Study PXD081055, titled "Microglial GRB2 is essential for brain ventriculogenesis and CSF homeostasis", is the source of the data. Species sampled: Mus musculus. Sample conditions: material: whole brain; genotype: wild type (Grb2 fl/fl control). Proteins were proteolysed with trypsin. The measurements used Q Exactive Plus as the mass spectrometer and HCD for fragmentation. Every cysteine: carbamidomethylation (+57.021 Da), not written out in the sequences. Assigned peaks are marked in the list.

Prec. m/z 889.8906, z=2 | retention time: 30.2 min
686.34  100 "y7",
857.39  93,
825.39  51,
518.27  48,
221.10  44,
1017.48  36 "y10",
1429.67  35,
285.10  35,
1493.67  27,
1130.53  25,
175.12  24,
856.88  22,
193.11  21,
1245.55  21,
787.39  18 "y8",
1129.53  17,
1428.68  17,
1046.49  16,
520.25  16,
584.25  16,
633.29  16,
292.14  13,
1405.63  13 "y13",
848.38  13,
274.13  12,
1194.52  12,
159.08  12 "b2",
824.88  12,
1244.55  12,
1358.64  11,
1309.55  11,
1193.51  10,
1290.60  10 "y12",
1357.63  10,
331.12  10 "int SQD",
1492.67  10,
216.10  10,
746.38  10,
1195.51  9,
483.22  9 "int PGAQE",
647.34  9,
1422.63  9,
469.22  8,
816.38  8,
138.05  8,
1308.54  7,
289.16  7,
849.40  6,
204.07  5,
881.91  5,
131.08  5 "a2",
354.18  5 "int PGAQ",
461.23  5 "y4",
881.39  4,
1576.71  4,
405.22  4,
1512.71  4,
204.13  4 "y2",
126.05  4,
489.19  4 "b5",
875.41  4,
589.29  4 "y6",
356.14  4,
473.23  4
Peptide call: SASQDCIETTPGAQEGK
Assignment confidence: strong
PTMs: only the fixed ones
Monoisotopic mass: 1777.7789 Da
Intensity explained: 23%
Source protein: Amyloid-beta A4 precursor protein-binding family A member 2 (Apba2, P98084)
Taxon: Mus musculus
Measured neutral mass: 1777.767 Da
Order taken from the database: S1-A2, S3-Q4, C6-I7, E8-T9, G12-A13, Q14-E15, G16-K17
Looks chimeric with: HM(+15.99)ALDM(+15.99)GNEIDTQNR [z=2] - y1 175.12, b2 285.10, y2 289.16, b3 356.14, b4 469.22, y4 518.27, b5 584.25, y5 633.29, y6 746.38, y10 1193.51, y11 1308.54, y13 1492.67